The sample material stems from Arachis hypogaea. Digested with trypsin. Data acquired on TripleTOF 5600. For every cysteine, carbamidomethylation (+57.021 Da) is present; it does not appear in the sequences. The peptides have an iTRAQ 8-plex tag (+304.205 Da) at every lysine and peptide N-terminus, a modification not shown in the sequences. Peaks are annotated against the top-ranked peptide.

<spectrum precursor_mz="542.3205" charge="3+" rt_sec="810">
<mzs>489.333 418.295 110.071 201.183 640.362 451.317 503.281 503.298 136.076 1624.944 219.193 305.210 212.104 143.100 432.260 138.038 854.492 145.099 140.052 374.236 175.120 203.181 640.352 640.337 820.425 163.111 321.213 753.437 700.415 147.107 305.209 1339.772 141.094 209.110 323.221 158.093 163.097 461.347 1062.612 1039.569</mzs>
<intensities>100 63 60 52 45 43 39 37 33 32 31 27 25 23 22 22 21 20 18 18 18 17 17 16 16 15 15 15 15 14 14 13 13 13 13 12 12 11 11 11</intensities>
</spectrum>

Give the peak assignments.
110.071 → imm. H
158.093 → y1-NH3
175.120 → y1
418.295 → b1
432.260 → y4
461.347 → a2
489.333 → b2
503.298 → y5
640.352 → y6
753.437 → y7
854.492 → y8
1039.569 → y10
1624.944 → precursor

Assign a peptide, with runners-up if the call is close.
LAPNATLHAIGSR (prob. 99%)

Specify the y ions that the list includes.
y1, y4, y5, y6, y7, y8 and y10.

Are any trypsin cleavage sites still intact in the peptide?
Count: 0.

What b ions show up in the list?
b1 and b2.